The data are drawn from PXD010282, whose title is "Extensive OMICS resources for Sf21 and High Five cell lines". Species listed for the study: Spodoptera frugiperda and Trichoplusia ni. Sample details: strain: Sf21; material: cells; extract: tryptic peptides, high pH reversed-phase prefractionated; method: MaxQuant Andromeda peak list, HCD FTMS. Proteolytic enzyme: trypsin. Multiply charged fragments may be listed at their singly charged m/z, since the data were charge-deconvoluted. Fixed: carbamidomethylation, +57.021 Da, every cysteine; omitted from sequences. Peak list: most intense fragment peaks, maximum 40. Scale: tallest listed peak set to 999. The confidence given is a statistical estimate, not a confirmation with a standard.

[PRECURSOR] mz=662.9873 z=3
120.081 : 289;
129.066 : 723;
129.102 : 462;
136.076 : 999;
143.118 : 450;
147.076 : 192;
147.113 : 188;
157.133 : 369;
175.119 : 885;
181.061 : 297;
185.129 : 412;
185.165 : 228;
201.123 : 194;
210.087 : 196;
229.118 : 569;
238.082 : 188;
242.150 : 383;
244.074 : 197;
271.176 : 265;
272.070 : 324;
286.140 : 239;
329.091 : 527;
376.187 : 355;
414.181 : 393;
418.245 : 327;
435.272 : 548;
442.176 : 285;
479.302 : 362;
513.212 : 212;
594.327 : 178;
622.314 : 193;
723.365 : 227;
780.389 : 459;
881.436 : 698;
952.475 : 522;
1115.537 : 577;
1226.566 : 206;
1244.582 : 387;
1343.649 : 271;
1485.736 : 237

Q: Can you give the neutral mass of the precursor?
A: (m/z − 1.00728) × 3 = 1985.940 Da.

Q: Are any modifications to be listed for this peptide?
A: None.

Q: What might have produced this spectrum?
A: {"ECGIAIVEYATGEDGFKK": 0.99}

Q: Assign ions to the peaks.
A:
immonium Y: 136.076
y8: 881.436
y10: 1115.537
internal VE: 229.118
b3-H2O: 329.091
y9: 952.475
y1-H2O: 129.102
y7: 780.389
internal IA: 185.129
y11: 1244.582
internal GIA: 242.150
internal IA-CO: 157.133
y4: 479.302
b2-H2O: 272.070
immonium F: 120.081
b4-H2O: 442.176
y12: 1343.649
y6: 723.365
b5-H2O: 513.212
y11-H2O: 1226.566
internal VE-CO: 201.123
y1: 147.113
y5: 594.327

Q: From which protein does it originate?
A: SFRICE_001170 (SFRICE_001170, A0A2H1WS83, Spodoptera frugiperda), residues 738 to 755; the same sequence is also encoded elsewhere (other genes: 1).

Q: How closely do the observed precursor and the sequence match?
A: m/z calculated: 662.9874. Resulting error: -0.2 ppm.

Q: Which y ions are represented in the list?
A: y1, y4, y5, y6, y7, y8, y9, y10, y11 and y12.

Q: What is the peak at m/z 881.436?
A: The annotation at m/z 881.436 is y8, which stands for the last 8 residues (TGEDGFKK), charge 1+.